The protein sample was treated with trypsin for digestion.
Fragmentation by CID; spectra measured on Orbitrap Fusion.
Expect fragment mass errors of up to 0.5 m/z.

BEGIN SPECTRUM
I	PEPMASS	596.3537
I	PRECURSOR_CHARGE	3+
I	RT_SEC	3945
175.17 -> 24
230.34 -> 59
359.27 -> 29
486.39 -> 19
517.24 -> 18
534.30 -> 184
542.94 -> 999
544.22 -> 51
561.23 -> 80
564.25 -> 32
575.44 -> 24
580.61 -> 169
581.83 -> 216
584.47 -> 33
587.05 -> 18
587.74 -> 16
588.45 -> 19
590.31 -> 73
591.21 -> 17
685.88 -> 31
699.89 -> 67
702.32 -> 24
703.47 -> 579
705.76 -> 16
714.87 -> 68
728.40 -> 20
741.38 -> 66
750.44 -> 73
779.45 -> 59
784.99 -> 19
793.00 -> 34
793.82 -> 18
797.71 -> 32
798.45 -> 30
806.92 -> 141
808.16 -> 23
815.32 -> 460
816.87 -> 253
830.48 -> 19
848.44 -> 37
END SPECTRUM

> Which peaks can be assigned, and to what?
  175.17 y1
  359.27 b1
  534.30 y7-NH3++ or y7-H2O++
  542.94 y7++
  699.89 b9++
  703.47 b5
  714.87 y11++
  741.38 b10-H2O++
  750.44 b10++
  806.92 b11++

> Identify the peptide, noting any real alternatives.
- (tmt)-EGTADQK(tmt)PITLR (confident)

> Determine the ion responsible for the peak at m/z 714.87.
Ion y11++ is the peak at m/z 714.87: the last 11 residues (GTADQKPITLR), charge 2+.

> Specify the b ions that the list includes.
b1, b5, b9, b10 and b11.

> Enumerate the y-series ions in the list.
y1, y7 and y11.

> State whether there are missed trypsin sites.
No missed sites.